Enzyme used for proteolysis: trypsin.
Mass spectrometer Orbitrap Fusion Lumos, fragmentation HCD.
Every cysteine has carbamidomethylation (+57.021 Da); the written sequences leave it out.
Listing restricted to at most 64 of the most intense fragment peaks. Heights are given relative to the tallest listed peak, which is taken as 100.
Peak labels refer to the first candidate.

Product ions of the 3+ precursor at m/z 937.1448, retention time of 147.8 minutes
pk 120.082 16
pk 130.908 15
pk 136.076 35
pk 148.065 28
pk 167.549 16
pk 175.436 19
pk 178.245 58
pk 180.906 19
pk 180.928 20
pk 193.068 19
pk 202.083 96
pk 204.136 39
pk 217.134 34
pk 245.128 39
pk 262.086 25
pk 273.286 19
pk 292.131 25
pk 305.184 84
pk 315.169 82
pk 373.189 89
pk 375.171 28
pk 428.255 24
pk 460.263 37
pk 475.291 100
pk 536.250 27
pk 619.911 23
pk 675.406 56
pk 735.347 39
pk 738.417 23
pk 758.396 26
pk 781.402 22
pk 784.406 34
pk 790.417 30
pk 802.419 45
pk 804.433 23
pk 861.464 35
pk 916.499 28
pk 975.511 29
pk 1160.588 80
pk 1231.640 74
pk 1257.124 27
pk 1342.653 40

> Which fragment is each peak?
immonium F at 120.08, immonium Y at 136.08, b2 at 202.08, y2 at 204.14, int(PF-CO) at 217.13, int(PF) at 245.13, int(GM[Oxidation]G) at 262.09, int(QY) at 292.13, y3 at 305.18, b3 at 315.17, int(PFQ) at 373.19, int(IGM[Oxidation]G) at 375.17, b4 at 428.26, y5 at 475.29, int(PFQY) at 536.25, y7 at 675.41, int(PFQYQA) at 735.35, b8-CH4SO at 738.42, b8-H2O at 784.41, y8 at 790.42, b8 at 802.42, y9 at 861.46, y10 at 975.51, y12 at 1160.59, y13 at 1231.64, y14-NH3 at 1342.65

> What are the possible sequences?
SNLIGM[Oxidation]GIIPFQYQAGQNADSLGLTGK
Estimated confidence: very strong
Competing matches: none